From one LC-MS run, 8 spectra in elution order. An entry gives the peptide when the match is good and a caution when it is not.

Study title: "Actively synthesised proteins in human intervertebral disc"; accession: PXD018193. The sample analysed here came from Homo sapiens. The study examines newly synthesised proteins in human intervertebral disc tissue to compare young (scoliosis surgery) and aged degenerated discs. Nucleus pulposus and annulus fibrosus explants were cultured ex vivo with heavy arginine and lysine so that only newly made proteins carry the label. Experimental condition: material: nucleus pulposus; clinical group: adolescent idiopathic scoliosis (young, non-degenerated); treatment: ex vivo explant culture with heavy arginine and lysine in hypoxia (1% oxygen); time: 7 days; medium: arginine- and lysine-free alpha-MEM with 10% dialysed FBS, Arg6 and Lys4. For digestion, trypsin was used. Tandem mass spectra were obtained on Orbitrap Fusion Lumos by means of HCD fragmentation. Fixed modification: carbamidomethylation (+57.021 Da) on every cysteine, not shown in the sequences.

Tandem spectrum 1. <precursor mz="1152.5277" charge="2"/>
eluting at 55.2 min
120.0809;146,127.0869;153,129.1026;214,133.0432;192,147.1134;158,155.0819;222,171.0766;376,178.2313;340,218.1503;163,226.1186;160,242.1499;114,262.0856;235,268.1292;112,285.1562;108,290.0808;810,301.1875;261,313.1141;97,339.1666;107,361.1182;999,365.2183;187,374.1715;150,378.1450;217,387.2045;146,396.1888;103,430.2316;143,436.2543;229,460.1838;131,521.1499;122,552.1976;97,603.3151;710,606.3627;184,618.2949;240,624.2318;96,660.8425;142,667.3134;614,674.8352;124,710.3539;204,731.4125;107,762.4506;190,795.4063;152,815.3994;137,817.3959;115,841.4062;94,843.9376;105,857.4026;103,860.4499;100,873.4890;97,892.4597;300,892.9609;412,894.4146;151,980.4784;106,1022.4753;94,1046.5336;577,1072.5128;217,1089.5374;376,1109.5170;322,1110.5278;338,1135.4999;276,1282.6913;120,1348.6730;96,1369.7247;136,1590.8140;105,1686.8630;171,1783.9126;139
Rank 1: CEACPPGYSGPTHQGVGLAFAK
P(correct): 0.99
Mods: only the fixed ones; Monoisotopic mass: 2303.0463 Da; Intensity explained: 42%; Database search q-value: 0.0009; Residues whose order the peaks leave open: G7-Y8, G10-Q14, G15-V16, G17-L18
Peak assignments:
120.0809 → Imm-F
129.1026 → y1-H2O+
133.0432 → a1+
147.1134 → y1+
218.1503 → y2+
242.1499 → internal GLA
262.0856 → a2+
285.1562 → internal QGV
290.0808 → b2+
361.1182 → b3+
365.2183 → y3+
436.2543 → y4+
521.1499 → b4+
606.3627 → y6+
762.4506 → y8+
795.4063 → y16++
843.9376 → y17++
873.4890 → y9-NH3+
892.4597 → y18++
892.9609 → y18++ isotope
1072.5128 → y21++
1282.6913 → y13+
1369.7247 → y14+
1686.8630 → y17+
1783.9126 → y18+

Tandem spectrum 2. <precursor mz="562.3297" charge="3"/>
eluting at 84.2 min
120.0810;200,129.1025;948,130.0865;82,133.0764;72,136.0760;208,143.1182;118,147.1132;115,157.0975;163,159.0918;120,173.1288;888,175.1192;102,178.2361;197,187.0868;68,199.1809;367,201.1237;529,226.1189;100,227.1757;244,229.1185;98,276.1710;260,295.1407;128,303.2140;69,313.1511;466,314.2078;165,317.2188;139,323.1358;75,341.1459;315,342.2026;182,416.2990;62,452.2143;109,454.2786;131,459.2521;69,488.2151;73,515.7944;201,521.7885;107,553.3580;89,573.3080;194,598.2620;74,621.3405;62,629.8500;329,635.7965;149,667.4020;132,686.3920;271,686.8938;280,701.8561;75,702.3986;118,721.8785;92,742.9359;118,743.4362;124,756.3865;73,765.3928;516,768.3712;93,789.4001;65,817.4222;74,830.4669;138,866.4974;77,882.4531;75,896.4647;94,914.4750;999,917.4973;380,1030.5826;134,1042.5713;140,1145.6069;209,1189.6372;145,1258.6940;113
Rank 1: SLILLDLSYNHLRK
P(correct): 0.99
Mods: none; Monoisotopic mass: 1683.9672 Da; Intensity explained: 48%; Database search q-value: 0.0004; Residues whose order the peaks leave open: S1-L2
Peak assignments:
129.1025 → y1-H2O+
130.0865 → y1-NH3+
136.0760 → Imm-Y
147.1132 → y1+
173.1288 → a2+
201.1237 → b2+
303.2140 → y2+
314.2078 → b3+
342.2026 → internal LLD
416.2990 → y3+
459.2521 → y7++
515.7944 → y8++
553.3580 → y4+
573.3080 → y9++
621.3405 → y10-NH3++
629.8500 → y10++
667.4020 → y5+
686.3920 → y11++
686.8938 → y11++ isotope
742.9359 → y12++
743.4362 → y12++ isotope
830.4669 → y6+
917.4973 → y7+
1030.5826 → y8+
1145.6069 → y9+
1258.6940 → y10+

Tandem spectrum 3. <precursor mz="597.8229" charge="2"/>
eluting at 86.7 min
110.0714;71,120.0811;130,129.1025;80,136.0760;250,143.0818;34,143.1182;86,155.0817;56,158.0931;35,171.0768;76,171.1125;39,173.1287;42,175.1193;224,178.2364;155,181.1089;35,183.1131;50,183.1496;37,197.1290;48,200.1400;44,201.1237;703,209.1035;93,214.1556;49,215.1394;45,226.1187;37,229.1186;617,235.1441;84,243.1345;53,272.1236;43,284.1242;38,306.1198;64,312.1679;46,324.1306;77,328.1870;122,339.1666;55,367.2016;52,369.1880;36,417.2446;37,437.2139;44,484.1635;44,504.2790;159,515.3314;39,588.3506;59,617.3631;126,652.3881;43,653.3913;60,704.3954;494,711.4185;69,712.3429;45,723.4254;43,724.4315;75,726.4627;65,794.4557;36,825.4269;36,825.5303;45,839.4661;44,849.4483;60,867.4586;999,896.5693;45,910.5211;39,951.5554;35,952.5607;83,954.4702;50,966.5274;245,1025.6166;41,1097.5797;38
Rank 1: DLVYSLSLER
P(correct): 0.99
Mods: none; Monoisotopic mass: 1193.6292 Da; Intensity explained: 60%; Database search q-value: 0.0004; Residues whose order the peaks leave open: D1-L2, L8-E9
Peak assignments:
136.0760 → Imm-Y
158.0931 → y1-NH3+
175.1193 → y1+
201.1237 → a2+
215.1394 → internal LE-CO
229.1186 → b2+
243.1345 → internal LE
328.1870 → b3+
417.2446 → y3+
504.2790 → y4+
617.3631 → y5+
704.3954 → y6+
849.4483 → y7-H2O+
867.4586 → y7+
966.5274 → y8+

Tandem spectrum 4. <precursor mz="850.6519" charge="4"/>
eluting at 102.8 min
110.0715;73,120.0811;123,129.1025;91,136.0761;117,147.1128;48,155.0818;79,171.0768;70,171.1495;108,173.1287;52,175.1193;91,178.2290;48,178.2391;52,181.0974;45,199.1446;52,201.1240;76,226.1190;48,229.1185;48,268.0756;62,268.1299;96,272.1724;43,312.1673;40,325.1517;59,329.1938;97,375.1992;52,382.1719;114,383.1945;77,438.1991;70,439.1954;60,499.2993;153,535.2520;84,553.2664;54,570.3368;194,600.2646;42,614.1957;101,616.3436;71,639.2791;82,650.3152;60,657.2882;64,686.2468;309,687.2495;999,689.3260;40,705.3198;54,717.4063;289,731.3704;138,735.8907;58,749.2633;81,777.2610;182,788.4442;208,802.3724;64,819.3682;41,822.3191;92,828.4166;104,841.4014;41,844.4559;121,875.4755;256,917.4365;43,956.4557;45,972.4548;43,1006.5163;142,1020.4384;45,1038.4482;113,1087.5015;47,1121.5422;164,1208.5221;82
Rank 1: not identified

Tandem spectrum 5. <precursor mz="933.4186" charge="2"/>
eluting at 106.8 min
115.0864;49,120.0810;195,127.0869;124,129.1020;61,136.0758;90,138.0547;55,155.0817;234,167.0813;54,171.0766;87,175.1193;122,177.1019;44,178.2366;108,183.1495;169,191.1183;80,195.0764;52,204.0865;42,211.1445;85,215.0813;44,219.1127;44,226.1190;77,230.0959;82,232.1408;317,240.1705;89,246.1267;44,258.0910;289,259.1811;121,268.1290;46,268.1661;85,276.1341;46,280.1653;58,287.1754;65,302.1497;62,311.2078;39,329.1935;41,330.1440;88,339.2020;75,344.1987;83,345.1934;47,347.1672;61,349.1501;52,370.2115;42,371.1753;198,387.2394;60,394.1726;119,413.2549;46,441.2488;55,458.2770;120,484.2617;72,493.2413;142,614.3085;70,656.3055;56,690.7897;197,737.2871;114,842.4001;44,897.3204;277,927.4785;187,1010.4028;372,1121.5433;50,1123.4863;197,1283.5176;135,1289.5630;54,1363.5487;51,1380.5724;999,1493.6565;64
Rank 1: AFGPLPCILCTCEDGR
P(correct): 0.99
Mods: only the fixed ones; Monoisotopic mass: 1864.8270 Da; Intensity explained: 65%; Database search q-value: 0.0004; Residues whose order the peaks leave open: A1-F2, T11-E13
Peak assignments:
120.0810 → Imm-F
127.0869 → internal GP-CO
155.0817 → internal GP
175.1193 → y1+
183.1495 → internal PL-CO
191.1183 → a2+
211.1445 → internal PL
219.1127 → b2+
230.0959 → internal PC-CO
232.1408 → y2+
258.0910 → internal PC
268.1661 → internal GPL
276.1341 → b3+
302.1497 → internal FGP
330.1440 → y3-NH3+
347.1672 → y3+
371.1753 → internal LPC
484.2617 → internal LPCI
690.7897 → y11++
737.2871 → y6+
897.3204 → y7+
1010.4028 → y8+
1123.4863 → y9+
1283.5176 → y10+
1363.5487 → y11-NH3+
1380.5724 → y11+
1493.6565 → y12+

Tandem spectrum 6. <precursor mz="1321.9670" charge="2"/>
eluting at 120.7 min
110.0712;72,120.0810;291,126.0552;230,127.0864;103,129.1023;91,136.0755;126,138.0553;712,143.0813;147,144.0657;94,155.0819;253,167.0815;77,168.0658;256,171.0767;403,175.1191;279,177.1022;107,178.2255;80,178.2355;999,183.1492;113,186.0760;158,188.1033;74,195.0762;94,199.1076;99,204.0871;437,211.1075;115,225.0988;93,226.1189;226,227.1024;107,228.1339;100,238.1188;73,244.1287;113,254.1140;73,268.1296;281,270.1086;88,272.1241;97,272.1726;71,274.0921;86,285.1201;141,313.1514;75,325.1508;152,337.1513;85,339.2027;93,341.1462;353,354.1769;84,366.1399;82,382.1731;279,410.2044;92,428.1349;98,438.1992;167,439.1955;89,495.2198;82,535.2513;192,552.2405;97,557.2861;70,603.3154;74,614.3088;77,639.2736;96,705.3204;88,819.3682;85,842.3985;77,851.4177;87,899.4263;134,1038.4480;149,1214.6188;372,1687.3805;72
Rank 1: none found

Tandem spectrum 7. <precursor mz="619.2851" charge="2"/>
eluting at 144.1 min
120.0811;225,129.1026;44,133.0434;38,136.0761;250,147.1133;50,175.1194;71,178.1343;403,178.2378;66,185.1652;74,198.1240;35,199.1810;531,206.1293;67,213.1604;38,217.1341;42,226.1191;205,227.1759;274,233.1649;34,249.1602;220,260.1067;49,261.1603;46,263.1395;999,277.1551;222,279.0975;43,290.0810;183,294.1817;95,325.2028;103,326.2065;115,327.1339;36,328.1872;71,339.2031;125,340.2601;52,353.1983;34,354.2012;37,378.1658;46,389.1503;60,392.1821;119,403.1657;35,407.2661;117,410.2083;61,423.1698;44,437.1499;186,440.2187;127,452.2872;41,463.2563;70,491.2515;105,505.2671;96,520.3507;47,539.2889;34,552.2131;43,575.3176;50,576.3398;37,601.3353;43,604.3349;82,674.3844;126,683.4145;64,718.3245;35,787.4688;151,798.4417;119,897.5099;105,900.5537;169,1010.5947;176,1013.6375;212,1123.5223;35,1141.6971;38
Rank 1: LYYVCEFPF
P(correct): 0.98
Mods: only the fixed ones; Monoisotopic mass: 1236.5525 Da; Intensity explained: 33%; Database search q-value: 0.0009; Residues whose order the peaks leave open: L1-Y2, C5-E6, P8-F9
Peak assignments:
120.0811 → Imm-F
133.0434 → Imm-C(cam)
136.0761 → Imm-Y
249.1602 → a2+
263.1395 → y2+
277.1551 → b2+
389.1503 → internal VCE
410.2083 → y3+
423.1698 → internal YVC
437.1499 → internal CEF
440.2187 → b3+
539.2889 → b4+
552.2131 → internal YVCE

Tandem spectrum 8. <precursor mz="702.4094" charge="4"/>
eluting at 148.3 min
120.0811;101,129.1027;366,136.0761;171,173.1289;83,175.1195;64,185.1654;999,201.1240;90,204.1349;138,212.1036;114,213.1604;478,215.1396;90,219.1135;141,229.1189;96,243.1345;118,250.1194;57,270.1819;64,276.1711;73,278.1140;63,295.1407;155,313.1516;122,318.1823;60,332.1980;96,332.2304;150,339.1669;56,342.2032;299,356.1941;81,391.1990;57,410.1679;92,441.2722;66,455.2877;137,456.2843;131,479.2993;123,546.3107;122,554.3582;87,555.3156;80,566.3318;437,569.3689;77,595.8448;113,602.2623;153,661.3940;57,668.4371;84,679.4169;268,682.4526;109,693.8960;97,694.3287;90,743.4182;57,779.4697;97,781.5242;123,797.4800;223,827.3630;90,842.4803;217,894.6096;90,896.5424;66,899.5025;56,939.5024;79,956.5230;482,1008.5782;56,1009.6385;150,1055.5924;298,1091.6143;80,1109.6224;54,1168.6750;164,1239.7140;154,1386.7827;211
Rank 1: IVELVKVLDPNTVFALVNYISFKGK
P(correct): 0.99
Mods: none; Monoisotopic mass: 2805.6044 Da; Intensity explained: 81%; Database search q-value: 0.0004; Residues whose order the peaks leave open: I1-V2, P10-T12, G24-K25
Peak assignments:
120.0811 → Imm-F
129.1027 → y1-H2O+
136.0761 → Imm-Y
173.1289 → internal TV-CO
185.1654 → a2+
201.1240 → internal TV
204.1349 → y2+
212.1036 → internal PN
213.1604 → b2+
215.1396 → internal EL-CO
219.1135 → internal FA
229.1189 → internal VE
243.1345 → internal EL
250.1194 → internal NY-CO
276.1711 → internal FK
278.1140 → internal NY
295.1407 → internal PNT-H2O
313.1516 → internal PNT
318.1823 → internal VFA
332.1980 → internal FAL
332.2304 → y3+
342.2032 → b3+
391.1990 → internal NYI
441.2722 → internal VELV
455.2877 → b4+
456.2843 → internal KVLD
479.2993 → y4+
554.3582 → b5+
566.3318 → y5+
661.3940 → b12++
679.4169 → y6+
682.4526 → b6+
693.8960 → y12++
781.5242 → b7+
842.4803 → y7+
894.6096 → b8+
899.5025 → y16++
939.5024 → y8-NH3+
956.5230 → y8+
1009.6385 → b9+
1055.5924 → y9+
1168.6750 → y10+
1239.7140 → y11+
1386.7827 → y12+